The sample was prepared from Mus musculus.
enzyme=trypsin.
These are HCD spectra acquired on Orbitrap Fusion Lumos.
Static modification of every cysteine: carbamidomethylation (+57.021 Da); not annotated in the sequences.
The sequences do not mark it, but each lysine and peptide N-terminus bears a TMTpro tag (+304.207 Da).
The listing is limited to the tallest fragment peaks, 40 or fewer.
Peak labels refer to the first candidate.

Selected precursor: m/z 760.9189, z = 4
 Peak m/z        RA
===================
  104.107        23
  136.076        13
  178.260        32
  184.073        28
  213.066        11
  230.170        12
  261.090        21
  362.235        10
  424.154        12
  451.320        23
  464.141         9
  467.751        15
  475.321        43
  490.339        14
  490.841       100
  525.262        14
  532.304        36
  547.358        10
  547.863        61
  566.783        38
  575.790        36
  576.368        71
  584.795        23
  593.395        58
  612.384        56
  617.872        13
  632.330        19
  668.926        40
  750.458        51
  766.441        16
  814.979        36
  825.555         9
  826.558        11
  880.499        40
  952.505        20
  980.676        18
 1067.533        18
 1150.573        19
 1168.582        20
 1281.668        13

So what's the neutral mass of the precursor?
(m/z − 1.00728) × 4 = 3039.646 Da.

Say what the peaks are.
y1 +K 451.32
y3 +PK 980.68
y3^2 490.84
y4^2 +N 547.86
y5^2 +E 612.38
y6^2 +L 668.93
y7^2 +Y 750.46
y8^2 +E 814.98
y9^2 +M 880.50
b1 +G 362.24
b2 +I 475.32
b3 +T 576.37
b4 +W(kyn) 766.44
b6 +GE 952.51
b7 +D 1067.53
b8 +T 1168.58
b9 +L 1281.67
b8-18 1150.57
int ME 261.09
int MEY 424.15
immonium Y 136.08

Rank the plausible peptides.
GITW(kyn)GEDTLMEYLENPKK
Conf.: 90%